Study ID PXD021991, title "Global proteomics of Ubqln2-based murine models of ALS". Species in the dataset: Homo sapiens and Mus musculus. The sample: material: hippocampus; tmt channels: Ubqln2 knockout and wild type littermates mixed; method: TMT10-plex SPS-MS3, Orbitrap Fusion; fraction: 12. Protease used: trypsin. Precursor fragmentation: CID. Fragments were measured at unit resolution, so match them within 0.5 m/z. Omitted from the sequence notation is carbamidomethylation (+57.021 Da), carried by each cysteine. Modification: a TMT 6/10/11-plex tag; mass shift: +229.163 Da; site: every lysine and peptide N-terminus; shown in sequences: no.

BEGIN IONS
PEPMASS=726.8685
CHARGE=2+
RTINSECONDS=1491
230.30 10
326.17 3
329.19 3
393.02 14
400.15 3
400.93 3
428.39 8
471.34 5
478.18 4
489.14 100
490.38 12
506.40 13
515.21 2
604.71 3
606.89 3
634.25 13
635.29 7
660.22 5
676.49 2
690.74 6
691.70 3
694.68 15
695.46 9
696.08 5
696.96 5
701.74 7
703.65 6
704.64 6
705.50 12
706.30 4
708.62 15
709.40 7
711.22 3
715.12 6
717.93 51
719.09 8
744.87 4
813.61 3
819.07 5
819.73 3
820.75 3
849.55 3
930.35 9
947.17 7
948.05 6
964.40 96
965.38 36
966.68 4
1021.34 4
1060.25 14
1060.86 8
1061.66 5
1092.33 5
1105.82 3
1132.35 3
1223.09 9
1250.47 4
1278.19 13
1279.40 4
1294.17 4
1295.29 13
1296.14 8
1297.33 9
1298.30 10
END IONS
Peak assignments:
489.14	y5
1060.25	y10
393.02	b1 +Y
506.40	b2 +L
634.25	b3 +Q
849.55	b5 +TN
964.40	b6 +D
1021.34	b7 +G
1092.33	b8 +A
930.35	y9-NH3
1132.35	b9-NH3
478.18	a2
1250.47	a10
717.93	prec-H2O^2
635.29	b3 isotope
965.38	b6 isotope
Top hit: YLQTNDGAGER
Confidence: very strong, 99%
Mods: only the fixed ones
Molecular formula: C58[13C]4H98N17[15N]O22
Precursor mass error: +1.2 ppm
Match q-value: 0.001
Neutral mass: 1451.722 Da
Residues the ladder does not order: T4-N5, G9-R11